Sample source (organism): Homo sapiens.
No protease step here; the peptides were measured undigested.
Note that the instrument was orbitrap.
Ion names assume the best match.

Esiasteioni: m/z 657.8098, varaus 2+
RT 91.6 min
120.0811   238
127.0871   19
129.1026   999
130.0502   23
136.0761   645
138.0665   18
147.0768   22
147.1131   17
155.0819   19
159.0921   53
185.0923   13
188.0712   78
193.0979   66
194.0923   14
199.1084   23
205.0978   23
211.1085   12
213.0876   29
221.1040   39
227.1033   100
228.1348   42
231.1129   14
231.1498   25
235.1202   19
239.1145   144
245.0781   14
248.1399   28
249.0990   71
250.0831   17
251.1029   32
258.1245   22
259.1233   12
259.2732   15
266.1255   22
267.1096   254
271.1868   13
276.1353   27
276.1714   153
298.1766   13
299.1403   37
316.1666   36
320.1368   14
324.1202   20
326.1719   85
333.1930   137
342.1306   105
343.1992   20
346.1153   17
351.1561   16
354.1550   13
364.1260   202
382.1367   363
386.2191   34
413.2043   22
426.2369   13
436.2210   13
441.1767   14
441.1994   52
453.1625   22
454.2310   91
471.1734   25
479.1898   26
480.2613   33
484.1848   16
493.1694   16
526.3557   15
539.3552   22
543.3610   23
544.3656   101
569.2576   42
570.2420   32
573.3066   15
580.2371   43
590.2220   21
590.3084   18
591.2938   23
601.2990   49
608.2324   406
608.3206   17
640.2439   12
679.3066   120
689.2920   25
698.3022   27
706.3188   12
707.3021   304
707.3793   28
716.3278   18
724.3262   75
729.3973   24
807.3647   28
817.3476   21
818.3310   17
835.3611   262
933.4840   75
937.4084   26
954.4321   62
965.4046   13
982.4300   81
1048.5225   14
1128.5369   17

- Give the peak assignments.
  205.10 -> y1 +W | 333.19 -> y2 +K | 480.26 -> y3 +F | 608.32 -> y4 +Q | 933.48 -> y7 +PEV | 1048.52 -> y8 +D | 267.11 -> b2 +HE | 382.14 -> b3 +D | 479.19 -> b4 +P | 608.23 -> b5 +E | 707.30 -> b6 +V | 354.16 -> b6^2 | 835.36 -> b7 +Q | 982.43 -> b8 +F | 316.17 -> y2-NH3 | 590.31 -> y4-H2O | 591.29 -> y4-NH3 | 249.10 -> b2-H2O | 364.13 -> b3-H2O | 590.22 -> b5-H2O | 689.29 -> b6-H2O | 817.35 -> b7-H2O | 818.33 -> b7-NH3 | 965.40 -> b8-NH3 | 239.11 -> a2 | 580.24 -> a5 | 679.31 -> a6 | 807.36 -> a7 | 954.43 -> a8 | 185.09 -> internal-DP-CO | 199.11 -> internal-PE-CO | 213.09 -> internal-DP | 227.10 -> internal-PE | 228.13 -> internal-VQ | 245.08 -> internal-ED | 248.14 -> internal-QF-CO | 276.14 -> internal-QF | 276.17 -> internal-FK | 324.12 -> internal-EDP-H2O | 326.17 -> internal-PEV | 342.13 -> internal-EDP | 441.20 -> internal-DPEV | 454.23 -> internal-PEVQ | 471.17 -> internal-EDPE | 601.30 -> internal-PEVQF | 729.40 -> internal-PEVQFK | 120.08 -> immonium F | 159.09 -> immonium W

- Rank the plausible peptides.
  HEDPEVQFKW
Estimated confidence: firm

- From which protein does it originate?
  Immunoglobulin heavy constant gamma 3 (IGHG3, P01860), residues 198 to 207.

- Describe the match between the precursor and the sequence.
  The m/z should be 657.8093 in theory, so the error is +0.8 ppm.